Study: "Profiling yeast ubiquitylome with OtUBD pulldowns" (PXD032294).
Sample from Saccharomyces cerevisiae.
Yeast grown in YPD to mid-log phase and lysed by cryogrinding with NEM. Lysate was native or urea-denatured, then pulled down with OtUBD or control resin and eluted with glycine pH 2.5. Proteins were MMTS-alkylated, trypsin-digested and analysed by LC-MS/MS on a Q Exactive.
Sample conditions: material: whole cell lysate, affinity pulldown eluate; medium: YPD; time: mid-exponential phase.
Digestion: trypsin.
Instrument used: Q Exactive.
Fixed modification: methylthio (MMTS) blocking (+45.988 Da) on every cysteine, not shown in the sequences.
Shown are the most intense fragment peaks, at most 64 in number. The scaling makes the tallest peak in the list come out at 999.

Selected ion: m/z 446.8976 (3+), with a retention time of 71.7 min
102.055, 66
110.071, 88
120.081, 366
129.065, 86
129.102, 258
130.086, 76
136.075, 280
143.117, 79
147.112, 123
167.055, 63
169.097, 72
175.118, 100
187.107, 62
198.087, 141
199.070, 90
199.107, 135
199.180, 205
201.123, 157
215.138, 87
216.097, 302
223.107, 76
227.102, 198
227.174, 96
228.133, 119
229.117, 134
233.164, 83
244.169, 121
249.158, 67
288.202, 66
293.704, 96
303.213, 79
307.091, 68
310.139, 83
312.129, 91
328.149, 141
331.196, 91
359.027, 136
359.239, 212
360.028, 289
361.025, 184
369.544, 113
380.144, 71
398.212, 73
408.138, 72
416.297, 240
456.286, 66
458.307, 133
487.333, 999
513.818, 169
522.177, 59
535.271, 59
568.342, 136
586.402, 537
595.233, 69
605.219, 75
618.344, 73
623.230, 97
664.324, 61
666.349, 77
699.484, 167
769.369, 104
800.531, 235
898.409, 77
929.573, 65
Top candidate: VDLLEYAHHNK
ID confidence: probable, 90%
Runners-up: none
Molecular formula: C60H91N17O18
Precursor error: -1.4 ppm
Backbone bonds with an ion: 5 of 10
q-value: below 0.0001
Protein match: tRNA threonylcarbamoyladenosine dehydratase 1 (TCD1, P38756)
Position in protein: 183-193
Neutral mass: 1337.671 Da
Interpreted peaks: 102.055 (Imm-E) | 110.071 (Imm-H) | 129.102 (y1-H2O) | 130.086 (y1-NH3) | 136.075 (Imm-Y) | 147.112 (y1) | 187.107 (a2) | 398.212 (y3) | 535.271 (y4) | 769.369 (y6) | 898.409 (y7)